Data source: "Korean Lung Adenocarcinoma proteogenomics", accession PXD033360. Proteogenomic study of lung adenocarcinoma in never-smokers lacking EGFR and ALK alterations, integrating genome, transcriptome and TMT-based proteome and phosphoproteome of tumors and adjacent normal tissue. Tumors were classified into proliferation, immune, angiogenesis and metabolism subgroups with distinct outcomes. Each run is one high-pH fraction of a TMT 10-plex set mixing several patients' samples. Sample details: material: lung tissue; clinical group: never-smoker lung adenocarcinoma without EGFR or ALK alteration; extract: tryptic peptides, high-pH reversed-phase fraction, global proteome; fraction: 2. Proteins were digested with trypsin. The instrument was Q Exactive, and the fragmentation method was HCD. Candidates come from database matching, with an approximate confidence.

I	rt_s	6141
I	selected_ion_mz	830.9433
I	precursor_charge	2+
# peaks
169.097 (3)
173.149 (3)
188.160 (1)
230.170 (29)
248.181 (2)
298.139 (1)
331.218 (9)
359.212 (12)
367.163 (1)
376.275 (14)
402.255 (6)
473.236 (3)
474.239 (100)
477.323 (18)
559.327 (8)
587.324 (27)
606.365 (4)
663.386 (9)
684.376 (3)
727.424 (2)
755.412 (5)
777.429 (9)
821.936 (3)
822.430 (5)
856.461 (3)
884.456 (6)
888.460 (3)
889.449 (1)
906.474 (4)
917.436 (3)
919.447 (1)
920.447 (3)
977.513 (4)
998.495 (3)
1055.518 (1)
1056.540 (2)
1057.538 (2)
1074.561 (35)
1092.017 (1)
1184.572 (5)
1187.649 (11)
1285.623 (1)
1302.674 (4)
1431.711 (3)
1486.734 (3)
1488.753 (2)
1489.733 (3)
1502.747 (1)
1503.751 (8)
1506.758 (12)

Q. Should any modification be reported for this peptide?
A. Yes: a TMT 6/10/11-plex tag on the N-terminus and a TMT 6/10/11-plex tag on K11.

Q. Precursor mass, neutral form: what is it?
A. 1659.872 Da; that is (m/z − 1.00728) times 2.

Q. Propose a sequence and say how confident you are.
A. [TMT6plex]-EDLPAENGETK[TMT6plex] - high

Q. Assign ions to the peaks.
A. 376.275 (y1), 477.323 (y2), 606.365 (y3), 663.386 (y4), 777.429 (y5), 906.474 (y6), 977.513 (y7), 1074.561 (y8), 1187.649 (y9), 1302.674 (y10), 359.212 (b1), 474.239 (b2), 587.324 (b3), 684.376 (b4), 755.412 (b5), 884.456 (b6), 998.495 (b7), 1055.518 (b8), 1184.572 (b9), 888.460 (y6-H2O), 889.449 (y6-NH3), 1057.538 (y8-NH3), 331.218 (a1), 559.327 (a3), 856.461 (a6), 821.936 (prec-H2O++), 822.430 (prec-NH3++), 169.097 (internal PA), 298.139 (internal PAE), 230.170 (tag ion)

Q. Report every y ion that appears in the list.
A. y1, y2, y3, y4, y5, y6, y7, y8, y9 and y10.